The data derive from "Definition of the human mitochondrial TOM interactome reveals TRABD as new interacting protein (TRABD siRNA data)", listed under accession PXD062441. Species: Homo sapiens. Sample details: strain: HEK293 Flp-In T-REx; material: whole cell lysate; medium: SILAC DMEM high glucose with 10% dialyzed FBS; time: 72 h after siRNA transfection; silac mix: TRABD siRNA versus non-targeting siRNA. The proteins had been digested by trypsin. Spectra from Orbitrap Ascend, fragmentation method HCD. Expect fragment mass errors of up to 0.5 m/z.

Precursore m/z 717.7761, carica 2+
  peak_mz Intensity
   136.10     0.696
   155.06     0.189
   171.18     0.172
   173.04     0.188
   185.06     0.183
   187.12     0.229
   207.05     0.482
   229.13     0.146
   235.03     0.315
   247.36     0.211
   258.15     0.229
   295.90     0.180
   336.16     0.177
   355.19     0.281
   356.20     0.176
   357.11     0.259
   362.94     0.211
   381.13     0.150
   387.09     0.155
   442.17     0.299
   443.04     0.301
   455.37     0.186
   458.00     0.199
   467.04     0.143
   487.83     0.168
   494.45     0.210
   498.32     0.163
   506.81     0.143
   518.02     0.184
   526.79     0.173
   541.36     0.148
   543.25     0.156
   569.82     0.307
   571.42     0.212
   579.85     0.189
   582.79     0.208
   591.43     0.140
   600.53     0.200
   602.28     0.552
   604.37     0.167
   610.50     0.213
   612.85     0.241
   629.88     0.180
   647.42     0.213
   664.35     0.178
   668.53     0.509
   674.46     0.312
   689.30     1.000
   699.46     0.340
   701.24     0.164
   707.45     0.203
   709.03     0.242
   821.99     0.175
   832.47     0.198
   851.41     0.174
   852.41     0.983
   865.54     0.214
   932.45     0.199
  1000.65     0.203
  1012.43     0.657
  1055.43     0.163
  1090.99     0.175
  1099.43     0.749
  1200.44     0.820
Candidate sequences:
1) YATSC[+57.0215]YSC[+57.0215]C[+57.0215]PR[+10.0083] (99%)
Formula: C51[13C]6H85N13[15N]4O20S3 | Monoisotopic mass: 1433.5402 Da | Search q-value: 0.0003 | Stretches of unproven order: Y1-A2, C9-P10
Fragment ions: 185.06: y1, 207.05: a2, 235.03: b2, 336.16: b3, 442.17: y3, 506.81: y7++, 602.28: y4, 689.30: y5, 709.03: parent-H2O++, 852.41: y6, 1012.43: y7, 1099.43: y8, 1200.44: y9